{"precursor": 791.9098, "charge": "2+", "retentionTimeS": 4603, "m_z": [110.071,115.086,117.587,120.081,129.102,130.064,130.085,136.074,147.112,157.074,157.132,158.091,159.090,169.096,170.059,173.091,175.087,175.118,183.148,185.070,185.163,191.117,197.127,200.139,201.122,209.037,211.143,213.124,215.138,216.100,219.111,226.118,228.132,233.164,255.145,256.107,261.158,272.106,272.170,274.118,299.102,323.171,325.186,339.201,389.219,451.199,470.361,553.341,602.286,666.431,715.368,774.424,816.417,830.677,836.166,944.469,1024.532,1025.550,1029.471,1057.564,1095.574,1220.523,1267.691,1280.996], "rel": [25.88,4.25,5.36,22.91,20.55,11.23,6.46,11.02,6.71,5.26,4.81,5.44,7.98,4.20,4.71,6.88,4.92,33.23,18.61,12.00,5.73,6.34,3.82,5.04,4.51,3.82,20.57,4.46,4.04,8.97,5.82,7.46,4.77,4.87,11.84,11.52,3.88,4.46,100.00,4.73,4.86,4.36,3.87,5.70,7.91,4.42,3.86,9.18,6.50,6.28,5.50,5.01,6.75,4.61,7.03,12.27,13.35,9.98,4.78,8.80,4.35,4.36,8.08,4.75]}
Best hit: WEPLLQTLSNEPR
Conf.: firm
PTMs: none; Formula: C71H111N19O22; Bonds covered: 8 of 12; Measured neutral mass: 1581.805 Da
Labelled peaks:
ion	m/z
y1-NH3	158.091
imm(W)	159.090
y1	175.118
y2-NH3	255.145
y2	272.170
y5	602.286
y6	715.368
y7	816.417
y8	944.469
y9	1057.564
y11	1267.691

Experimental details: The specimen is from Nitrospira moscoviensis. Experimental condition: run type: fraction series; strain: M-1; genome: NZ_CP011801.1; material: cells; medium: NOB mineral salts medium with nitrite; setting: membrane bioreactor, steady state; extract: soluble protein fraction, high pH reversed-phase fractionated; fraction: high pH fraction 6. Digestion was done with trypsin. The experiment used Q Exactive as its mass spectrometer.